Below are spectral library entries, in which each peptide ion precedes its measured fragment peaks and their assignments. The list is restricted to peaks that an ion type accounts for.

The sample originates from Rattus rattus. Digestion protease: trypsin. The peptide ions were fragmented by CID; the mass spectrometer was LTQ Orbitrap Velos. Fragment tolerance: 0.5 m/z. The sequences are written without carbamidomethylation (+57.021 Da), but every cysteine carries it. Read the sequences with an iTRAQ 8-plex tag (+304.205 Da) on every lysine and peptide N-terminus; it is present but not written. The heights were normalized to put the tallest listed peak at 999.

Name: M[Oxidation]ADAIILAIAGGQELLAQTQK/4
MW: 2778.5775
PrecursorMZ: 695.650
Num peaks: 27
451.4 180 y1
468.4 192 b6^2
524.9 405 b7^2
560.4 999 b8^2
579.4 113 y2
580.5 30 y2 M+1
617.0 922 b9^2
652.6 681 b10^2
710.4 82 y10^2
730.1 225 y11-18^2
739.2 941 y11^2
765.7 97 y12-18^2
774.7 355 y12^2
808.6 71 y4
822.6 159 b5
823.5 29 b5 M+1
831.0 162 y13^2
866.8 208 y14^2
879.7 53 y5
880.5 37 y5 M+1
923.3 45 y15^2
935.6 177 b6
936.7 40 b6 M+1
986.7 52 b17^2
1048.6 25 b7
1119.8 46 b8
1120.6 34 b8 M+1
Est. probability: 0.99